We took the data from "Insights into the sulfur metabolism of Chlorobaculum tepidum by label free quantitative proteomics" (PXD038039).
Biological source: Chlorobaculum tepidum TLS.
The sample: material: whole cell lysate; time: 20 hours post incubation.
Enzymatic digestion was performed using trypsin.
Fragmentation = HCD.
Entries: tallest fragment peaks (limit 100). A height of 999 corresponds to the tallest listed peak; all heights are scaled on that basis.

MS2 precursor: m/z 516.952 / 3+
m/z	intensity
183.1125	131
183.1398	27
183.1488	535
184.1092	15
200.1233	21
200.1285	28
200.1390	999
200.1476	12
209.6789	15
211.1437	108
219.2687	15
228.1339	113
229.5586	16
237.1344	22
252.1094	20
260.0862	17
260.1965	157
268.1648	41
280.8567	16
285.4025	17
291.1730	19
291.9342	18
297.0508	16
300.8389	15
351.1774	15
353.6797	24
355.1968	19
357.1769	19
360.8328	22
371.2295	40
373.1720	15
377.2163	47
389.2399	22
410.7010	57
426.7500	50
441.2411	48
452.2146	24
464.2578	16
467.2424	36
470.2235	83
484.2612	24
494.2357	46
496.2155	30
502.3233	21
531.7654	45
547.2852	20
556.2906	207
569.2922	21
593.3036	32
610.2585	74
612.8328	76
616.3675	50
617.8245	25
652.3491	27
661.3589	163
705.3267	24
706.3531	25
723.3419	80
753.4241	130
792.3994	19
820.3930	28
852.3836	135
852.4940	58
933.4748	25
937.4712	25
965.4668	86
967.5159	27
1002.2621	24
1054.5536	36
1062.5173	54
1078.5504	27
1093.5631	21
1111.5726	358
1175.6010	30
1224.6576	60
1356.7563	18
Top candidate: NIPIGSDVHNIELK
Estimated confidence: near certain, 99%
Next best: none close
Modified residues: none
Matched intensity: 75%
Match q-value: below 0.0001
From protein: Large ribosomal subunit protein uL2 (rplB, Q8KAH5)
Position in protein: 134-147
Protein's organism: Chlorobaculum tepidum
Stretches of unproven order: N1-I2, L13-K14
Marked peaks: 200.1390 (a2), 183.1488 (internal-IP-CO), 1111.5726 (y10), 556.2906 (y10^2+), 661.3589 (y12^2+), 260.1965 (y2), 753.4241 (y6), 228.1339 (b2), 211.1437 (internal-IP), 470.2235 (internal-PIGSD), 612.8328 (y11^2+), 1224.6576 (y11), 852.4940 (y7), 426.7500 (y7^2+), 616.3675 (y5), 441.2411 (y12^3+), 377.2163 (y6^2+), 494.2357 (internal-HNIE), 268.1648 (internal-PIG), 371.2295 (y3-H2O), 467.2424 (b9^2+), 1054.5536 (y9), 652.3491 (y12-H2O^2+), 967.5159 (y8), 933.4748 (b9), 484.2612 (y8^2+), 389.2399 (y3), 237.1344 (internal-VH), 1093.5631 (y10-H2O), 502.3233 (y4), 569.2922 (internal-PIGSDV), 547.2852 (y10-H2O^2+), 252.1094 (internal-HN), 357.1769 (internal-NIE), 355.1968 (internal-PIGS), 260.0862 (internal-GSD), 464.2578 (internal-VHNI), 373.1720 (internal-IGSD), 351.1774 (internal-VHN)